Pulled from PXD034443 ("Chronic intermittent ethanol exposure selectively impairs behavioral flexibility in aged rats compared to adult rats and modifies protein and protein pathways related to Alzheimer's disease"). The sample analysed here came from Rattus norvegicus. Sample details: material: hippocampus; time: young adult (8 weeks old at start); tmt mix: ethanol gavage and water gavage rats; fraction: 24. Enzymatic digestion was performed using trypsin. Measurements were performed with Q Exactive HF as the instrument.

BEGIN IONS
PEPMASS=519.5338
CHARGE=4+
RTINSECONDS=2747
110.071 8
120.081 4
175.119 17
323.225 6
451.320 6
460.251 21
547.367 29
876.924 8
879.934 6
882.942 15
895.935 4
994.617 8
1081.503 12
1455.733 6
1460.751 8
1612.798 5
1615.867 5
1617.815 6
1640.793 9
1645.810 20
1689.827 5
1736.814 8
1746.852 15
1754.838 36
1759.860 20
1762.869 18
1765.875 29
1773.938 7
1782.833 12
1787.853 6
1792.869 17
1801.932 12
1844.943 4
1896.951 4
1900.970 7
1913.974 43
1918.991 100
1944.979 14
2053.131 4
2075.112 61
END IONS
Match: no peptide assigned